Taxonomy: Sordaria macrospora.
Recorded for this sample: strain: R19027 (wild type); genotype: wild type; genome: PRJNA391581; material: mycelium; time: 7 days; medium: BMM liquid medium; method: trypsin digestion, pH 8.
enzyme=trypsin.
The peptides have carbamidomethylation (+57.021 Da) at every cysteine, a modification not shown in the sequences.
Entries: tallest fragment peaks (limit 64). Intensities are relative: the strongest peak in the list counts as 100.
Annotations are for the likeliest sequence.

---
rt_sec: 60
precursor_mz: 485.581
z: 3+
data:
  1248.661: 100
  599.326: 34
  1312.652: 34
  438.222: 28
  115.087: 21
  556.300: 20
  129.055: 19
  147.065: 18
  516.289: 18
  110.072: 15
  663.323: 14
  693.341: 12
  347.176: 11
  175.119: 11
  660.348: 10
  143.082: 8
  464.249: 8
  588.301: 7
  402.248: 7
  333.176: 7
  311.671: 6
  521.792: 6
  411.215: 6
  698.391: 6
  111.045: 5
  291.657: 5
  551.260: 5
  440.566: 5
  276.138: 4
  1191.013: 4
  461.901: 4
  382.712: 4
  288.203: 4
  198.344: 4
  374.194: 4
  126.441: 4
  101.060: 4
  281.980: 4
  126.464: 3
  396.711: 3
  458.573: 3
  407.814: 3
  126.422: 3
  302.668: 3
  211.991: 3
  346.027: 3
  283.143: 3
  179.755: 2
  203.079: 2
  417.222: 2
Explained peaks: 110.072: imm(H) | 115.087: a2 | 143.082: b2 | 175.119: y1 | 283.143: b5^2+ | 288.203: y2 | 347.176: b6^2+ | 396.711: b7^2+ | 402.248: y3 | 438.222: y10^3+ | 461.901: y11^3+ | 464.249: prec-64^3+ | 516.289: y4 | 556.300: y9-64^2+ | 588.301: y9^2+ | 599.326: y5-64 | 663.323: y5 | 693.341: b6 | 698.391: y6-64 | 1248.661: y10-64 | 1312.652: y10
Match: AAHREQVM(ox)NNIR [99%]
PTMs: oxidation on M8 | Calculated mass: 1453.7208 Da | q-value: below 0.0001 | Source protein: RRM domain-containing protein (SMACR_08294, A0A8S8ZQ09) | Protein's organism: Sordaria macrospora | Neutral mass: 1453.721 Da | Order not shown by the fragments: R4-E5